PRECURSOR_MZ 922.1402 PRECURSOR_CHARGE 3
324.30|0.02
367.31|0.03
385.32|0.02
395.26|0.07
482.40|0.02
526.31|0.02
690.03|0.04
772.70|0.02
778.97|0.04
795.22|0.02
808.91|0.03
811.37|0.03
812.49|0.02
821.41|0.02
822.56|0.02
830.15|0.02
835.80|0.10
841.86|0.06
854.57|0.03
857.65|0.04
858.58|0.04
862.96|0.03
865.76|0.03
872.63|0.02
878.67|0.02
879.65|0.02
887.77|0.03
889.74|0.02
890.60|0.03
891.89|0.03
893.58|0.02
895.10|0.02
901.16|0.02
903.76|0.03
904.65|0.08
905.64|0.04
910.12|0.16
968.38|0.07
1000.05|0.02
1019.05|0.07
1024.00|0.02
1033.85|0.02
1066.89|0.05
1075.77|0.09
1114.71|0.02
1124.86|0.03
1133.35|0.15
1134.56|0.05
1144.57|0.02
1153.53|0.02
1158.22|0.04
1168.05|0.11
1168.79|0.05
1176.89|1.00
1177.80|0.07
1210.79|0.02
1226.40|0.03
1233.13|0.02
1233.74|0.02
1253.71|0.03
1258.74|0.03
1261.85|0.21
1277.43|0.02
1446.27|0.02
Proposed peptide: ELGISDNTVQSLESMGFK[+8.0142]EPTPIQK[+8.0142]
Probability: 0.90
PTMs: a heavy SILAC label on K18 and a heavy SILAC label on K25
Chemical formula: C107[13C]12H194N26[15N]4O42S
Precursor error: +0.6 ppm
Cleavages seen: 7 of 24
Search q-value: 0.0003
Protein: DEAD-box ATP-dependent RNA helicase CshA (cshA, Q99SH6)
Position in protein: 6-30
Residues the ladder does not order: E1-L2, G3-I4, N7-Q10, L12-E13, S14-K25
Identified fragments: 690.03 (y12++); 854.57 (y15++); 1075.77 (y19++); 1133.35 (y20++); 1176.89 (y21++); 1261.85 (y23++); 1144.57 (b11+); 395.26 (b4-H2O+); 835.80 (y23-H2O+++ or y23-NH3+++); 1168.05 (y21-NH3++ or y21-H2O++)

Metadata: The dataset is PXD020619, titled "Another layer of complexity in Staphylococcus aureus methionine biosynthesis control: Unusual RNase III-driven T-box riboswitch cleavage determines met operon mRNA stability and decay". Sample origin: Staphylococcus aureus subsp. aureus str. Newman. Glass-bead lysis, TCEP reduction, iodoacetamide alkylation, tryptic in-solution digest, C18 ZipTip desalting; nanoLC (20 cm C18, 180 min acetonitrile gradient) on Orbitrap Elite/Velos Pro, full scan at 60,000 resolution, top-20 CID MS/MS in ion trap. Protease for the digest: trypsin. MS2 fragmentation method: CID. Fragments were measured at unit resolution, so match them within 0.5 m/z.